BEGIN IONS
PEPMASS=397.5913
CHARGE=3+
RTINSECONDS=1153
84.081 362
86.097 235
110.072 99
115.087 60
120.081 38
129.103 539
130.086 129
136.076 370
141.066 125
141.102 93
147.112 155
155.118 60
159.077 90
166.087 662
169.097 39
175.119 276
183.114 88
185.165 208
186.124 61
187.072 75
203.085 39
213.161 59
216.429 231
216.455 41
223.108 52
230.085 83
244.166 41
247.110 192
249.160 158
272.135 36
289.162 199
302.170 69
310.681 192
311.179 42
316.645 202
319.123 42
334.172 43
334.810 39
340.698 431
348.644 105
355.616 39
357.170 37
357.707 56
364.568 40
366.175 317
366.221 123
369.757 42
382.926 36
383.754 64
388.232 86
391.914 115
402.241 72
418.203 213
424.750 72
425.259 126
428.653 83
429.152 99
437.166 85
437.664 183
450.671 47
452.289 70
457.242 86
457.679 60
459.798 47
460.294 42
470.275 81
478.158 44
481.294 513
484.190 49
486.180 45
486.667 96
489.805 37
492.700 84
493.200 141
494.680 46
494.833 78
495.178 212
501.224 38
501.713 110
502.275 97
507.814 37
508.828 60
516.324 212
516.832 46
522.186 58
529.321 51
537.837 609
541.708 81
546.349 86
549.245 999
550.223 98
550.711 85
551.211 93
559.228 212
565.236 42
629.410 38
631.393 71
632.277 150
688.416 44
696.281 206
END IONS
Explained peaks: 175.119 is y1 +R; 425.259 is y3 +HI; 489.805 is y7^2; 546.349 is y8^2 +L; 364.568 is y8^3; 213.161 is b2 +VL; 383.754 is b6^2; 452.289 is b7^2 +H; 508.828 is b8^2 +I; 424.750 is y6-NH3^2; 481.294 is y7-NH3^2; 537.837 is y8-NH3^2; 185.165 is a2; 391.914 is precursor-NH3^3; 86.097 is imm(L/I); 110.072 is imm(H)
Plausible peptides:
- VLIRQRHIR	95%
Modified residues: none | Molecular formula: C52H95N21O11 | Calculated mass: 1189.7520 Da | Mass error: +0.1 ppm | Intensity explained: 20% | Bond coverage: 5 of 8 | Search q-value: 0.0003 | Protein: Small ribosomal subunit protein uS4 (Rps9, Q6ZWN5) | Residues: 128-136 | Neutral mass: 1189.752 Da
Likely co-fragmented peptide: VM[+15.9949]MEGGR, charge 2, m/z 398.18; its peaks: 247.110 is b2; 289.162 is y3; 418.203 is y4; 549.245 is y5; 696.281 is y6

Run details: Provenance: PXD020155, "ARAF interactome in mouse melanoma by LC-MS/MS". Sample from Mus musculus. Experimental condition: strain: NRAS-mutated mouse melanoma cells; material: cultured melanoma cells; medium: HAM F-12 with 10% fetal bovine serum; extract: anti-ARAF immunoprecipitation, on-bead tryptic digest. The protease here was trypsin. Instrument: Q Exactive HF-X (fragmentation by HCD).